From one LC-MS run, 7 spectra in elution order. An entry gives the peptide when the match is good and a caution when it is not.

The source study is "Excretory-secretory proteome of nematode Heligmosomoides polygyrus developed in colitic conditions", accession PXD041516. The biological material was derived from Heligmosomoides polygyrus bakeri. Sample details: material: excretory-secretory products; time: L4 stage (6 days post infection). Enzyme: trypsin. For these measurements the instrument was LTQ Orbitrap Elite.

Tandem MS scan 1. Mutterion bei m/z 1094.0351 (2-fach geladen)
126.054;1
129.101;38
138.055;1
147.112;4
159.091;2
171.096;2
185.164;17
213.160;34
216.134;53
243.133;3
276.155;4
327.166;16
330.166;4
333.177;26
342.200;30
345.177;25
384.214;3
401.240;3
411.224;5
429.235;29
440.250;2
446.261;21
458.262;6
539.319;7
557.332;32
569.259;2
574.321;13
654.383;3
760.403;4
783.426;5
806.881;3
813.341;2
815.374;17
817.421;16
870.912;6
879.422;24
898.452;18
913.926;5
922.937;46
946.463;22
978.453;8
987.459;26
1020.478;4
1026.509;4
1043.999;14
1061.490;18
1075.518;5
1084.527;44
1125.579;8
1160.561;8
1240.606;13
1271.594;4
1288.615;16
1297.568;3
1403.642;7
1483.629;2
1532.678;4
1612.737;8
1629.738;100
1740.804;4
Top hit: VLESKPEDQVDEGWQLGEK picked at isotope +1
Certainty: 99%
Also possible: none close
Ions assigned: y1-H2O (129.101) | y1 (147.112) | immonium W (159.091) | a2 (185.164) | b2 (213.160) | int SK (216.134) | int LE (243.133) | y2 (276.155) | int ESK-H2O (327.166) | int LES (330.166) | y3 (333.177) | b3 (342.200) | int ESK (345.177) | a4 (401.240) | b4-H2O (411.224) | b4 (429.235) | y4 (446.261) | int LESK (458.262) | b5-H2O (539.319) | b5 (557.332) | int PEDQV (569.259) | y5 (574.321) | b6 (654.383) | y6 (760.403) | b7 (783.426) | b14²⁺ (806.881) | y14²⁺ (815.374) | y7 (817.421) | b15²⁺ (870.912) | y15²⁺ (879.422) | b8 (898.452) | y16-H2O²⁺ (913.926) | y16²⁺ (922.937) | y8 (946.463) | y17-H2O²⁺ (978.453) | y17²⁺ (987.459) | b18²⁺ (1020.478) | b9 (1026.509) | y18²⁺ (1043.999) | y9 (1061.490) | precursor-H2O²⁺ (1084.527) | b10 (1125.579) | y10 (1160.561) | b11 (1240.606) | y11-NH3 (1271.594) | y11 (1288.615) | y12 (1403.642) | y13 (1532.678) | b14 (1612.737) | y14 (1629.738) | b15 (1740.804)

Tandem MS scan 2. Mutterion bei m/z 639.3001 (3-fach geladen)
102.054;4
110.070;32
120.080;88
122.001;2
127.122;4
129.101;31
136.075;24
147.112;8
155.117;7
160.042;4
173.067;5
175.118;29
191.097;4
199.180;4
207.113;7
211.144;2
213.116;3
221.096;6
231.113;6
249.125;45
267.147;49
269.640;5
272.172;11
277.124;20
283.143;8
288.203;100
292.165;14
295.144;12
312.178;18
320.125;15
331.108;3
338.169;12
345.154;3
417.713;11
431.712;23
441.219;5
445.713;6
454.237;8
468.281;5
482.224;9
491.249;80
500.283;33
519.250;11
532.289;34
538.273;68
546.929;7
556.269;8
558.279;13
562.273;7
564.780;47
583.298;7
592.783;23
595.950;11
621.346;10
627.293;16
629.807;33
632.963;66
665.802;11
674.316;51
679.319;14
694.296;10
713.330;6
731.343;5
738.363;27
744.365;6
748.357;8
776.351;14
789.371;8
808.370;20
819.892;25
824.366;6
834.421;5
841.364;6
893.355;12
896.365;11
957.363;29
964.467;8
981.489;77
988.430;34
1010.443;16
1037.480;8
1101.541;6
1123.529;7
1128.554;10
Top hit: EFYKYFFTNHPEHR picked at isotope +1
Certainty: 99%
Also possible: none close
Ions assigned: a1 (102.054) | immonium H (110.070) | immonium F (120.080) | immonium Y (136.075) | y1 (175.118) | a2 (249.125) | y4²⁺ (269.640) | y2 (312.178) | y5²⁺ (338.169) | y3 (441.219) | y7²⁺ (445.713) | y8²⁺ (519.250) | y4 (538.273) | y12³⁺ (546.929) | y9²⁺ (592.783) | y13³⁺ (595.950) | precursor-H2O³⁺ (632.963) | y10-NH3²⁺ (665.802) | y10²⁺ (674.316) | b5-H2O (713.330) | b5 (731.343) | y11²⁺ (738.363) | y6 (789.371) | y12²⁺ (819.892) | y8 (1037.480)

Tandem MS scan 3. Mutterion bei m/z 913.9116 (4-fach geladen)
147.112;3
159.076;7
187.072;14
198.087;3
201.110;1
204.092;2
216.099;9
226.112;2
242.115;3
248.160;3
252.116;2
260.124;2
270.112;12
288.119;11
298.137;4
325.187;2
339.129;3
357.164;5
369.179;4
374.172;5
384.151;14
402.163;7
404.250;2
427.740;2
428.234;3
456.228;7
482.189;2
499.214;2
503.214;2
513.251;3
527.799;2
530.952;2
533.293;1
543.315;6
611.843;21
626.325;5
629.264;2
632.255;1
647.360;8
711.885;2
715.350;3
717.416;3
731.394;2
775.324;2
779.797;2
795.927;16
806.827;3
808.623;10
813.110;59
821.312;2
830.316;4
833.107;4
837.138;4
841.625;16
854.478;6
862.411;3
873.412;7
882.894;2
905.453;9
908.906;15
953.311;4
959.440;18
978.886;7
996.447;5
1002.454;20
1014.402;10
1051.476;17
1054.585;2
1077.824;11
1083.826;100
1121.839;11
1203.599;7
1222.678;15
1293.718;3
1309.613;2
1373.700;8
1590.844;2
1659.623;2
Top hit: DATNPFEEETDEEHGEETPAEAPATVHALEGVTK picked at isotope +2
Certainty: 99%
Also possible: none close
Ions assigned: y1 (147.112) | a2 (159.076) | b2 (187.072) | int TN-H2O (198.087) | int TN (216.099) | y2 (248.160) | a3 (260.124) | b3-H2O (270.112) | b3 (288.119) | int PAEA (369.179) | int PFE (374.172) | b4-H2O (384.151) | b4 (402.163) | y4 (404.250) | y8²⁺ (427.740) | b5-NH3 (482.189) | b5 (499.214) | int PFEE (503.214) | y10²⁺ (527.799) | y16³⁺ (530.952) | y5 (533.293) | y12²⁺ (611.843) | int PFEEE (632.255) | y13²⁺ (647.360) | y14²⁺ (711.885) | y7 (717.416) | b7 (775.324) | y16²⁺ (795.927) | y8 (854.478) | y25³⁺ (873.412) | precursor-H2O⁴⁺ (908.906) | y27³⁺ (959.440) | y28³⁺ (1002.454) | y29³⁺ (1051.476) | y10 (1054.585) | y30³⁺ (1083.826) | y31³⁺ (1121.839) | y12 (1222.678) | y13 (1293.718) | y25²⁺ (1309.613) | y16 (1590.844)

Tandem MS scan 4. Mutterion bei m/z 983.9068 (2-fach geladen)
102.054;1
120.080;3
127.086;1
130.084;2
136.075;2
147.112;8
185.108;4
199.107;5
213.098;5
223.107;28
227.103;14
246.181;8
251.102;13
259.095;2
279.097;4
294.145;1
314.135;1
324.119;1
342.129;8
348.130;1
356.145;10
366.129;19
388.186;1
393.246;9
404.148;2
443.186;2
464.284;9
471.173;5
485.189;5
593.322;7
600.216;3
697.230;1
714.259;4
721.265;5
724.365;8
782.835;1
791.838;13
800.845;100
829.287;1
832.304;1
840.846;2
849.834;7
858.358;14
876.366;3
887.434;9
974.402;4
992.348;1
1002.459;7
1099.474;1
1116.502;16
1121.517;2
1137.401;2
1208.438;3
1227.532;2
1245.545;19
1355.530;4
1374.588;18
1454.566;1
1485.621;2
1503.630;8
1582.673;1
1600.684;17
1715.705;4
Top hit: SYDPEEENDYMEAFVK picked at isotope +1
Certainty: 99%
Also possible: none close
Ions assigned: immonium E (102.054) | immonium F (120.080) | y1-NH3 (130.084) | immonium Y (136.075) | y1 (147.112) | int PE-CO (199.107) | a2 (223.107) | int PE (227.103) | y2 (246.181) | b2 (251.102) | int YD (279.097) | int DPE-H2O (324.119) | int DPE (342.129) | int PEE (356.145) | b3 (366.129) | y3 (393.246) | y4 (464.284) | int DPEE (471.173) | int PEEE (485.189) | int PEEEND (714.259) | b6 (721.265) | y6 (724.365) | y13-H2O²⁺ (791.838) | y13²⁺ (800.845) | b7-H2O (832.304) | y14²⁺ (858.358) | y7 (887.434) | precursor-H2O²⁺ (974.402) | y8 (1002.459) | y9-NH3 (1099.474) | y9 (1116.502) | y10-H2O (1227.532) | y10 (1245.545) | y11 (1374.588) | y12-H2O (1485.621) | y12 (1503.630) | y13-H2O (1582.673) | y13 (1600.684) | y14 (1715.705)

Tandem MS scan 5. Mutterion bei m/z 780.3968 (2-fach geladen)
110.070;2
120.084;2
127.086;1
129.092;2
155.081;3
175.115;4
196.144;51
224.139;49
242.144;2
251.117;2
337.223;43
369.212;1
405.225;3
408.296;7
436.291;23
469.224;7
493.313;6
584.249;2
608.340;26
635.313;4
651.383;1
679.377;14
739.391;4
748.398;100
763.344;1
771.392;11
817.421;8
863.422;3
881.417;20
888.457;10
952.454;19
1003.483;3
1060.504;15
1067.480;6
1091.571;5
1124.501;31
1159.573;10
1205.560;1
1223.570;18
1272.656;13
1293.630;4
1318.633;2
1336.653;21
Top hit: unassigned

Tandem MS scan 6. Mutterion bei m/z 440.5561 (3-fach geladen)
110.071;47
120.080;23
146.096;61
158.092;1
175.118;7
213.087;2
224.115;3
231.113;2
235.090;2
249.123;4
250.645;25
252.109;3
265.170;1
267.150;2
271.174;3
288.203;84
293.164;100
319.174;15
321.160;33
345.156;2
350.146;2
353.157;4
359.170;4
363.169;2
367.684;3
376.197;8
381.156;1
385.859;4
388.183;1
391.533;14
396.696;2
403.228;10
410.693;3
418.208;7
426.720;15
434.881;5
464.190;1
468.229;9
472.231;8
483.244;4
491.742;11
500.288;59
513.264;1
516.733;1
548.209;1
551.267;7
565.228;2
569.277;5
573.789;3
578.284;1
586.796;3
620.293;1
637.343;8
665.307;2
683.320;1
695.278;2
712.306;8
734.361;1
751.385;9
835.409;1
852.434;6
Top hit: (+26)-FFFTNHPDLR
Certainty: 90%
Also possible: none close
Ions assigned: immonium H (110.071) | immonium F (120.080) | a1 (146.096) | y1-NH3 (158.092) | y1 (175.118) | int PD (213.087) | int NH-CO (224.115) | int FT-H2O (231.113) | int FT (249.123) | y4²⁺ (250.645) | int NH (252.109) | y2-NH3 (271.174) | y2 (288.203) | a2 (293.164) | y5²⁺ (319.174) | b2 (321.160) | int FTN-H2O (345.156) | int HPD (350.146) | int TNH (353.157) | int FTN (363.169) | y6-NH3²⁺ (367.684) | y6²⁺ (376.197) | y3 (403.228) | b6²⁺ (410.693) | y7-NH3²⁺ (418.208) | y7²⁺ (426.720) | precursor-NH3³⁺ (434.881) | int NHPD (464.190) | b3 (468.229) | y8-NH3²⁺ (491.742) | y4 (500.288) | b8²⁺ (516.733) | b4-H2O (551.267) | b4 (569.277) | y9²⁺ (573.789) | y5 (637.343) | b5-H2O (665.307) | b5 (683.320) | y6-NH3 (734.361) | y6 (751.385) | y7-NH3 (835.409) | y7 (852.434)

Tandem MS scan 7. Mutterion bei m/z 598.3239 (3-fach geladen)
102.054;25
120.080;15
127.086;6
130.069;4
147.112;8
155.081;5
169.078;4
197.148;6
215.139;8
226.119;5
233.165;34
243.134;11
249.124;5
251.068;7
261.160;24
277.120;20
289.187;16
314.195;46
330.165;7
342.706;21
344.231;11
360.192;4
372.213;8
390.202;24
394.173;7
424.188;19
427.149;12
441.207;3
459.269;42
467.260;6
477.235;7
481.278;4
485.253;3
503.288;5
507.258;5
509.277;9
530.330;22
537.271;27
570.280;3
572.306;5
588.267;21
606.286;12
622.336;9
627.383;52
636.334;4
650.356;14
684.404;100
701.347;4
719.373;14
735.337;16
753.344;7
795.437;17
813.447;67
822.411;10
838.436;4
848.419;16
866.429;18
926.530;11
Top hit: IFEFLSEIEGPAGLAAK picked at isotope +1
Certainty: 99%
Also possible: none close
Ions assigned: immonium E (102.054) | immonium F (120.080) | int GP-CO (127.086) | y1 (147.112) | int GP (155.081) | int EI-CO (215.139) | int GPA (226.119) | a2 (233.165) | int EI (243.134) | int FE-CO (249.124) | b2 (261.160) | int FE (277.120) | y3 (289.187) | y7²⁺ (314.195) | int LSE (330.165) | y8²⁺ (342.706) | b3 (390.202) | int FEF (424.188) | int EFLS (477.235) | int PAGLAA (481.278) | a4 (509.277) | y6 (530.330) | b4 (537.271) | y7 (627.383) | b5 (650.356) | y8 (684.404) | b6-H2O (719.373) | y9-H2O (795.437) | y9 (813.447) | a7 (838.436) | b7-H2O (848.419) | b7 (866.429) | y10 (926.530)